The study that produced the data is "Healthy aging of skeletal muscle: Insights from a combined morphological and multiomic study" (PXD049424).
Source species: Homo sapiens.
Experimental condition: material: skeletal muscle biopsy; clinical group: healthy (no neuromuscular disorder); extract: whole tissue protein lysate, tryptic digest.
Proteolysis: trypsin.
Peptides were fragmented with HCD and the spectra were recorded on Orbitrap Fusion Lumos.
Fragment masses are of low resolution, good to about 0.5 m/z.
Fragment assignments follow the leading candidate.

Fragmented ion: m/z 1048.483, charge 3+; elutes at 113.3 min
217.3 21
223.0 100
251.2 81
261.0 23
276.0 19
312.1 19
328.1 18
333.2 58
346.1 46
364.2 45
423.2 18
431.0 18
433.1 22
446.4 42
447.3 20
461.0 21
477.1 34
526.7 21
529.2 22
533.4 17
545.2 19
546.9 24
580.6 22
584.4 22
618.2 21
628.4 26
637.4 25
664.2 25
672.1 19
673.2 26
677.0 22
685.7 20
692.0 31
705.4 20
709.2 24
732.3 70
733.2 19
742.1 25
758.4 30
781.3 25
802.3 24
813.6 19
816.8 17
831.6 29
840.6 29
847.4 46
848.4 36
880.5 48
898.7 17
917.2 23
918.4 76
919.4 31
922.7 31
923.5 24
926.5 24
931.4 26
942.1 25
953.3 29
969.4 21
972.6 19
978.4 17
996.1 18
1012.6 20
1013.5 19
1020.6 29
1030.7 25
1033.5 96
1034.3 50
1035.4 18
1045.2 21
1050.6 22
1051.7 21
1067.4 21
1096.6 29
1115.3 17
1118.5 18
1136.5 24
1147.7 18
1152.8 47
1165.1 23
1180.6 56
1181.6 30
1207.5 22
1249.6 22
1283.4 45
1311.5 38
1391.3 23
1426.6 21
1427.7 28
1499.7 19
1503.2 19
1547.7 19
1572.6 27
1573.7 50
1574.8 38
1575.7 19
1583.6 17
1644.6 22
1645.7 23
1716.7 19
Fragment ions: 333.2: y3, 446.4: y4, 618.2: y6, 732.3: y8, 847.4: y9, 918.4: y10, 1033.5: y11, 1180.6: y12, 1311.5: y13, 1426.6: y14, 1573.7: y15, 1644.6: y16, 922.7: y18++, 996.1: y19++, 1152.8: y22++, 898.7: y25+++, 251.2: b2, 364.2: b3, 709.2: b6, 953.3: b8, 1499.7: b13, 917.2: b16++, 433.1: b4-H2O, 223.0: a2, 423.2: a4, 733.2: y8 isotope, 919.4: y10 isotope, 1034.3: y11 isotope, 1181.6: y12 isotope, 1574.8: y15 isotope, 1645.7: y16 isotope
Match: SYLSEEMIAEFKAAFDMFDADGGGDISVK 0.99
Elemental formula: C139H207N31O48S2
Calculated mass: 3142.4151 Da
Protein: Troponin C, skeletal muscle (TNNC2, P02585)
Protein positions: 10-38
Organism: Homo sapiens
Residues the ladder does not order: S1-Y2, A9-E10, K12-A13, G24-D25, S27-K29